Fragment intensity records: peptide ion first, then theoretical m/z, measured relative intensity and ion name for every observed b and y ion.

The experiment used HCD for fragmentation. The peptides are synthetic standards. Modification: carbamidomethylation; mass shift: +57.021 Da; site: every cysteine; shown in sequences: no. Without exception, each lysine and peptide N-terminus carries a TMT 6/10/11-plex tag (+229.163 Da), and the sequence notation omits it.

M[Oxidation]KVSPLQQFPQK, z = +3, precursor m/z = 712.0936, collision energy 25
301.197, 20% = y3^2+ | 367.735, 1% = b2^2+
374.731, 8% = y4^2+ | 376.276, 6% = y1
417.270, 3% = b3^2+ | 438.761, 1% = y5^2+
460.786, 10% = b4^2+ | 502.790, 2% = y6^2+
504.334, 4% = y2 | 565.854, 13% = b6^2+
601.387, 94% = y3 | 607.858, 6% = y8^2+
629.883, 28% = b7^2+ | 651.374, 2% = y9^2+
693.913, 60% = b8^2+ | 748.456, 23% = y4
767.447, 100% = b9^2+ | 833.532, 2% = b3
876.514, 13% = y5 | 880.003, 3% = b11^2+
920.564, 5% = b4 | 1004.573, 7% = y6
1130.701, 4% = b6 | 1214.709, 5% = y8
1301.741, 2% = y9 | 1386.818, 3% = b8
1533.886, 4% = b9

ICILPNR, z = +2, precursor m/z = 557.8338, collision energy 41
175.119, 85% = y1 | 289.162, 3% = y2
343.254, 43% = b1 | 386.215, 40% = y3
499.299, 15% = y4 | 503.285, 100% = b2
612.383, 8% = y5 | 616.369, 65% = b3
729.453, 31% = b4 | 772.413, 24% = y6

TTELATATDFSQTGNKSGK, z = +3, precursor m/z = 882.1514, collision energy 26
331.218, 50% = b1 | 376.276, 50% = y1
432.266, 17% = b2 | 433.297, 33% = y2
520.329, 50% = y3 | 524.829, 33% = y6^2+
561.308, 100% = b3 | 575.353, 33% = y7^2+
639.383, 17% = y8^2+ | 674.392, 83% = b4
682.899, 33% = y9^2+ | 745.429, 67% = b5
756.433, 100% = y10^2+ | 846.477, 50% = b6
864.470, 33% = y12^2+ | 899.989, 33% = y13^2+
917.514, 33% = b7 | 950.512, 33% = y14^2+
986.031, 33% = y15^2+ | 1018.562, 17% = b8
1042.573, 17% = y16^2+ | 1048.651, 33% = y6
1107.094, 17% = y17^2+ | 1133.589, 83% = b9
1149.699, 33% = y7 | 1157.618, 17% = y18^2+
1364.790, 17% = y9

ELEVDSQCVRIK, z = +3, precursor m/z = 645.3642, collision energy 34
359.213, 15% = b1 | 372.768, 4% = y4^2+
376.276, 16% = y1 | 452.784, 1% = y5^2+
472.297, 7% = b2 | 489.360, 12% = y2
516.813, 1% = y6^2+ | 560.329, 100% = y7^2+
601.339, 16% = b3 | 617.842, 4% = y8^2+
667.377, 13% = y9^2+ | 700.408, 7% = b4
723.366, 5% = b10^2+ | 731.898, 7% = y10^2+
779.908, 2% = b11^2+ | 788.440, 14% = y11^2+
815.435, 35% = b5 | 902.467, 3% = b6
1030.525, 2% = b7 | 1234.677, 1% = y8